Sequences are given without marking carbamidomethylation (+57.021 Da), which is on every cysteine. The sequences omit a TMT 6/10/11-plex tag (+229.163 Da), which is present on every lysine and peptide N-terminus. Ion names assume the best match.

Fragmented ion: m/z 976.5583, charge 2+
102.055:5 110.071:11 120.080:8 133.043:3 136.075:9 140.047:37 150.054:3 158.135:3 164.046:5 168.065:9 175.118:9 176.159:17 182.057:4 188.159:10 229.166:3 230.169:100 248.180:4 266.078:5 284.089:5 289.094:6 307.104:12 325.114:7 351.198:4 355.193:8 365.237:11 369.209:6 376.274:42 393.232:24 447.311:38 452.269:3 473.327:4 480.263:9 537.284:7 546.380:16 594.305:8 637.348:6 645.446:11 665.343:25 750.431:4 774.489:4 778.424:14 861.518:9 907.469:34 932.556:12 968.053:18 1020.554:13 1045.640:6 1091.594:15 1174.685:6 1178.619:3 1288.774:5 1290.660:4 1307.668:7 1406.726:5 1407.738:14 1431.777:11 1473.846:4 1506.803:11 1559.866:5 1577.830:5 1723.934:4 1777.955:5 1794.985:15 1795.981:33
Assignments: [(376.27, "y1"), (447.31, "y2"), (546.38, "y3"), (645.45, "y4"), (774.49, "y5"), (861.52, "y6"), (932.56, "y7"), (1045.64, "y8"), (1174.69, "y9"), (1559.87, "y14"), (393.23, "b1"), (480.26, "b2"), (537.28, "b3"), (594.31, "b4"), (665.34, "b5"), (778.42, "b6"), (907.47, "b7"), (1020.55, "b8"), (1091.59, "b9"), (1178.62, "b10"), (1307.67, "b11"), (1406.73, "b12"), (365.24, "a1"), (452.27, "a2"), (637.35, "a5"), (750.43, "a6"), (102.06, "Imm-E"), (136.08, "Imm-Y"), (230.17, "cleaved tag")]
Peptide call: YSGGAIELASEVVAK, 99%
Backbone bonds with an ion: 14 of 14
Order not fixed by the main ion series: none

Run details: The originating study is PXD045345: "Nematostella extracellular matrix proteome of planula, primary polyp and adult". The sample was prepared from Nematostella vectensis. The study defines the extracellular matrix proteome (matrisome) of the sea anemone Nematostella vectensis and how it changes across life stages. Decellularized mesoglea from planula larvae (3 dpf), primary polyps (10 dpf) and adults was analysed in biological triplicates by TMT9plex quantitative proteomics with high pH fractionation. Conditions of this sample: material: decellularized mesoglea (extracellular matrix). Digest: trypsin. Acquired on Q Exactive.